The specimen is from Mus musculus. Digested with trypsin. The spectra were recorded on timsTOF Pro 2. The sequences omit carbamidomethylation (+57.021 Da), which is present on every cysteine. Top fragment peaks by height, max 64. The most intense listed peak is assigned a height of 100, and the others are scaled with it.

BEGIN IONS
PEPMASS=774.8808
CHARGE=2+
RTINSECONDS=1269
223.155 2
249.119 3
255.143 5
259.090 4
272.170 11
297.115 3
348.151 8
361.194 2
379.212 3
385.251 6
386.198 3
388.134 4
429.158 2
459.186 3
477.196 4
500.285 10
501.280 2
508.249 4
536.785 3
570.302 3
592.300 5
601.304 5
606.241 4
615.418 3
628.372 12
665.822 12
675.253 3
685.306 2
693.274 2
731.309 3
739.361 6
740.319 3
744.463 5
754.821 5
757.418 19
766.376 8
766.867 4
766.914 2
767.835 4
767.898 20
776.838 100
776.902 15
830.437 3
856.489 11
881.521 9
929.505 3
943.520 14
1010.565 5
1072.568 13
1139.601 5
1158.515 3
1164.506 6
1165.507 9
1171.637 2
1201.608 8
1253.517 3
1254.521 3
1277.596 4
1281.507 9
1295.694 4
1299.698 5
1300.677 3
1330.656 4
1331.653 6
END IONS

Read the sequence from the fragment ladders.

The precursor's neutral mass is 1547.747 Da, given m/z 774.8808 and charge 2+.

From a start of water plus a proton (19.018), the y ions read from the C-terminal end:
y2 272.170: +253.152 = a gap consistent with P + R
y3 385.251: +113.081 = L/I
y4 500.285: +115.034 = D
y5 628.372: +128.087 = K
y6 757.418: +129.046 = E
y7 856.489: +99.071 = V
y8 943.520: +87.031 = S
y9 1072.568: +129.048 = E
y10 1201.608: +129.040 = E
y11 1330.656: +129.048 = E
From the last y ion up to MH+: 218.10 = a gap consistent with A + F

We read the b series from the N-terminus, starting from a proton (1.007):
b? 348.151: +347.144 = unidentified residues
b? 477.196: +129.045 = E
b? 606.241: +129.045 = E
b? 693.274: +87.033 = S
b? 1164.506: +471.232 = unidentified residues
b? 1277.596: +113.090 = L/I
Interval from the last b ion to the full peptide (MH+ less H2O): 253.15 = a gap consistent with P + R

These singly charged ions give only part of the sequence: <gap 218.10>EEESVEKDL<gap 253.152>. Leu and Ile weigh the same, so both are written L.

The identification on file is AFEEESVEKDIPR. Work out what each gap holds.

Gap 218.10 -> AF (218.106)
Gap 253.152 -> PR (253.154)
Calculated mass 1547.747 Da; observed 1547.747 Da.

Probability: 99%
Annotation:
y(2) 272.170
y(3) 385.251
y(4) 500.285
y(5) 628.372
y(6) 757.418
y(6)++ 379.212
y(7) 856.489
y(8) 943.520
y(9) 1072.568
y(9)++ 536.785
y(10) 1201.608
y(10)++ 601.304
y(11) 1330.656
y(11)++ 665.822
y(12)++ 739.361
b(3) 348.151
b(4) 477.196
b(5) 606.241
b(6) 693.274
b(10) 1164.506
b(11) 1277.596
y(2)-NH3 255.143
y(10)-H2O++ 592.300
b(4)-H2O 459.186
b(6)-H2O 675.253
p-NH3++ 766.376
internal EE 259.090
internal EEE 388.134
b(10) M+1 1165.507